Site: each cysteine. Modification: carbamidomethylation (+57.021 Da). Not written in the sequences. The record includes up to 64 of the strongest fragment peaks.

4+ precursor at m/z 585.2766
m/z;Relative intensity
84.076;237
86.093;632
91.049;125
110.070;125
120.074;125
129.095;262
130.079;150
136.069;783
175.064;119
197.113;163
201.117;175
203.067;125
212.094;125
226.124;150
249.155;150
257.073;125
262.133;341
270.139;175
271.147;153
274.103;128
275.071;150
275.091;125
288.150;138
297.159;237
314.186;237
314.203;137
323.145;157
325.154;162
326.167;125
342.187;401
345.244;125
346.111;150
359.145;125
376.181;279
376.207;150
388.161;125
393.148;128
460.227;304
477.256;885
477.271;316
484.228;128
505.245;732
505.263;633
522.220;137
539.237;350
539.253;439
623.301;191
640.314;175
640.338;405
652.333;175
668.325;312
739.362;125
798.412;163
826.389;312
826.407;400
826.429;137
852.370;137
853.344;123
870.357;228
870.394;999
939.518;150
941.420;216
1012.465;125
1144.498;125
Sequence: RGGAYYSDAACNLISSIYNDK - very high
Formula: C100H152N28O35S | Protein: Probable 6-phospho-beta-glucosidase (licH, P46320) | Protein positions: 310-330 | Taxon: Bacillus subtilis | Measured neutral mass: 2337.077 Da | Order not fixed by the main ion series: R1-G3, S7-D8, C11-I14, N19-K21
Assigned peaks: b3 at 271.147, int(SDA) at 274.103, b4 at 342.187, y3 at 376.181, int(CNL) at 388.161, a5 at 477.256, b5 at 505.245, y4-NH3 at 522.220, y4 at 539.253, y5 at 652.333, b6 at 668.325, y6 at 739.362, y7 at 826.389, b8-H2O at 852.370, b8-NH3 at 853.344, b8 at 870.357, b9 at 941.420, b10 at 1012.465

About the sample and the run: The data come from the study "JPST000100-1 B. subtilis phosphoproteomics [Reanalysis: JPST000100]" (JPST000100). Species: Bacillus subtilis. The protein sample was treated with trypsin for digestion. Analysis was carried out on TripleTOF 5600.